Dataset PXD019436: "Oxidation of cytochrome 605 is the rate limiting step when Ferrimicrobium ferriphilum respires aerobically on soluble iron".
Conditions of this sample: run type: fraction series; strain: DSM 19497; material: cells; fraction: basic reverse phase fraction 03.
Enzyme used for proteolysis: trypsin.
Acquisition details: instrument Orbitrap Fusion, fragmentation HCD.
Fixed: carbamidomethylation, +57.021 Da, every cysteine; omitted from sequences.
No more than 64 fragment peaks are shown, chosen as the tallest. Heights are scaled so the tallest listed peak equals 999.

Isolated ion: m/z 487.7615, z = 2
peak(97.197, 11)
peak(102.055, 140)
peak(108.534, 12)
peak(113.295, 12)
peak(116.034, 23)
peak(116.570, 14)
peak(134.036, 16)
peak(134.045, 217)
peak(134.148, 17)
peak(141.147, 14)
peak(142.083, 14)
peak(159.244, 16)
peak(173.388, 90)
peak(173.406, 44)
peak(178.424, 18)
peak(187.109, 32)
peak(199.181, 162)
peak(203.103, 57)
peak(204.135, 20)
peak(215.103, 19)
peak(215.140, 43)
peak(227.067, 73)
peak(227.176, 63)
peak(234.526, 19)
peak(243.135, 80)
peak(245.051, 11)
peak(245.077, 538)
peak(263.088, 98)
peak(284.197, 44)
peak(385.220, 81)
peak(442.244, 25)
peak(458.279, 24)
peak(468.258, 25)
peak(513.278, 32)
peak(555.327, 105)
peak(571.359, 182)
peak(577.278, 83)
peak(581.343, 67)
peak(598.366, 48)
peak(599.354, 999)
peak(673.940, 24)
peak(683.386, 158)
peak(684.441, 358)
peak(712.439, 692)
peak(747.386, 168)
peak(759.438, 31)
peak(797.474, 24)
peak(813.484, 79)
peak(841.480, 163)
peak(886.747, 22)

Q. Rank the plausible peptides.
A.
* RLDTIIED [fairly high]

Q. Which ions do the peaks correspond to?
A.
y(1) +D 134.045
y(2) +E 263.088
b(3) +RLD 385.220
b(5) +TI 599.354
b(6) +I 712.439
b(7) +E 841.480
y(1)-H2O 116.034
y(2)-H2O 245.077
b(4)-H2O 468.258
b(5)-H2O 581.343
a(5) 571.359
a(6) 684.441
a(7) 813.484
int. II-CO 199.181
int. TI 215.140
int. II 227.176
int. IE 243.135
imm. E 102.055

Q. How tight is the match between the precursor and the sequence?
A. Error +0.4 ppm vs. calculated m/z 487.7613.

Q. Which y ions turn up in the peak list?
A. y1 and y2.